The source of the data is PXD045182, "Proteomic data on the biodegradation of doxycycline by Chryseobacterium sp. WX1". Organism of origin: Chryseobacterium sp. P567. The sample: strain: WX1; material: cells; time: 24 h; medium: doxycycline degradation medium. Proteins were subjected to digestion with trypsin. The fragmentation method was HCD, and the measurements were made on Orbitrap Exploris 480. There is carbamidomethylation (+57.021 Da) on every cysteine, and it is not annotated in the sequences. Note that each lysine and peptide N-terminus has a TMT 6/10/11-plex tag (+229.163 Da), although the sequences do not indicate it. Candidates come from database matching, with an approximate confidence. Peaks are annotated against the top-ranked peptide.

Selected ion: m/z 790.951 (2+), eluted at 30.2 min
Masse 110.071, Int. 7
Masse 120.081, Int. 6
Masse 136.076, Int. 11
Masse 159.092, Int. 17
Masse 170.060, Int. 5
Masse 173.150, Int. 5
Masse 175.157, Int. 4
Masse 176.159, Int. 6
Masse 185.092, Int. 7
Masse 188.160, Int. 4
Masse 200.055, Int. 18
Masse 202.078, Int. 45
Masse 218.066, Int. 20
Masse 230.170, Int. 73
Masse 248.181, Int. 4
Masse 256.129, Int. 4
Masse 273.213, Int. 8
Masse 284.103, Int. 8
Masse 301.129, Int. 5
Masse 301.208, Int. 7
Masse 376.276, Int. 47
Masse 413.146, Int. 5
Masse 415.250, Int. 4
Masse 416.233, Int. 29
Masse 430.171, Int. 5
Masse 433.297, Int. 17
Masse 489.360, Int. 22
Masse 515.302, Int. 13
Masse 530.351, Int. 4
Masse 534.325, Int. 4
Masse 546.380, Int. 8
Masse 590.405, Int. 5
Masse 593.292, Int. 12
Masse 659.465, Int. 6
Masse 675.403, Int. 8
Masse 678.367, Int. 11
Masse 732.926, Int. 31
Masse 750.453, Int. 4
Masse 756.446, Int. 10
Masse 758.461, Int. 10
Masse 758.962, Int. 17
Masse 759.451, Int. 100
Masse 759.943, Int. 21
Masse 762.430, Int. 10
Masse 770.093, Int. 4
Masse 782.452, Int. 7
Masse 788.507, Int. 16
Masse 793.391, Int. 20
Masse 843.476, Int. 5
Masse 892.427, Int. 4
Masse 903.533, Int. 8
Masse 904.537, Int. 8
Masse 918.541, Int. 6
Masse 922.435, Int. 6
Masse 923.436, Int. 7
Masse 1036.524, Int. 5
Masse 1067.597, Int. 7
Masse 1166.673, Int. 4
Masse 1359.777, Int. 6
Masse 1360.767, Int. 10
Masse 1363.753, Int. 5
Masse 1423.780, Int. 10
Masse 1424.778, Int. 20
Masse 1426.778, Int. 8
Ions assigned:
136.076: Y immonium
230.170: whole tag
273.213: a1
301.208: b1
376.276: y1
416.233: b2
433.297: y2
515.302: b3
546.380: y3
659.465: y4
678.367: b4
788.507: y5
793.391: b5
903.533: y6
904.537: y6 iso1
922.435: b6
Proposed sequence: ADVYN(+0.98)EIIGK (very high, 99%)
Explained intensity: 34%; Observed mass: 1579.887 Da; Order not shown by the fragments: none